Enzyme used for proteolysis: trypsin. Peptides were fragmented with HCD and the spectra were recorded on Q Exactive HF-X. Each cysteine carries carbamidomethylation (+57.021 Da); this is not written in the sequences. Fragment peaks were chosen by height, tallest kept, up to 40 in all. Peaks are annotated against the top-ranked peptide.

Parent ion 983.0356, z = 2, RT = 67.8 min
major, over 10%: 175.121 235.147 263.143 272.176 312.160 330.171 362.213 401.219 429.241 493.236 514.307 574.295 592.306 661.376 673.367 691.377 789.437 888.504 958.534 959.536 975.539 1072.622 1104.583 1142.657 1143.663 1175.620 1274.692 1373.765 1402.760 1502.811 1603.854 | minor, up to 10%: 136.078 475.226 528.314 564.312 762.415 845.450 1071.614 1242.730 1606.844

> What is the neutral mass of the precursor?
1964.057 Da [(m/z − 1.00728) × 2].

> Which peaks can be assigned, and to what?
175.121 y1+, 272.176 y2+, 401.219 y3+, 514.307 y4+, 661.376 y5+, 789.437 y6+, 888.504 y7+, 975.539 y8+, 1104.583 y9+, 1175.620 y10+, 1274.692 y11+, 1373.765 y12+, 1502.811 y13+, 1603.854 y14+, 263.143 b2+, 362.213 b3+, 592.306 b5+, 691.377 b6+, 574.295 b5-H2O+, 673.367 b6-H2O+, 235.147 a2+, 564.312 a5+, 312.160 VTE-H2O internal, 330.171 VTE internal, 429.241 VTEV internal, 493.236 YVTE internal, 136.078 imm. Y

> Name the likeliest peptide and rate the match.
VYVTEVVAESVQFLEPR
Chance of being right: 0.99

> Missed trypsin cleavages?
No.

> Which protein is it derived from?
Single-stranded DNA-binding protein (ssbA, A0A1D2M051, Brochothrix thermosphacta), residues 90 to 106.

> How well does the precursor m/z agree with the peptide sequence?
Calculation gives m/z 983.0200, hence an error of +15.8 ppm.